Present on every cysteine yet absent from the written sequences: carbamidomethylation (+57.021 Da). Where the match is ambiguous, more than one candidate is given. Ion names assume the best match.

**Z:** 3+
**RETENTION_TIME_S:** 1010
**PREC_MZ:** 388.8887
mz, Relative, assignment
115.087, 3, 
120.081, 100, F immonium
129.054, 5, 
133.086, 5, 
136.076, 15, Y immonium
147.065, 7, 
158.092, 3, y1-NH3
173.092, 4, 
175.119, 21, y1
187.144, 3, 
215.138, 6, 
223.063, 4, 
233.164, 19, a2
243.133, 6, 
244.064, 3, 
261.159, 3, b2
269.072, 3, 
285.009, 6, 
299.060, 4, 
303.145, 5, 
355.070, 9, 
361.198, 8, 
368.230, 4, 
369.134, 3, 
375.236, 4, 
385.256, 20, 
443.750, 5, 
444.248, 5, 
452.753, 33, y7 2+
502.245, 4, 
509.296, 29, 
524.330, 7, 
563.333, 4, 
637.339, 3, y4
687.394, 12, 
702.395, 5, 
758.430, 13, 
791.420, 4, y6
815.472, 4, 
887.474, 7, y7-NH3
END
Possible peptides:
  LFLGPYK[GG]GR 95%
PTMs: a diglycine remnant of ubiquitin on K7
Elemental formula: C55H85N15O13
Monoisotopic mass: 1163.6451 Da
Error: -0.7 ppm
Intensity explained: 51%
Bonds covered: 4 of 8
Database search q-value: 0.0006
Neutral mass: 1163.644 Da

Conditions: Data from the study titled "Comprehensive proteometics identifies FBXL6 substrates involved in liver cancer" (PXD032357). Taxon: Mus musculus. The sample: material: liver tissue; health: hepatocellular carcinoma. Enzyme: trypsin. Which instrument and fragmentation? Orbitrap Fusion and HCD.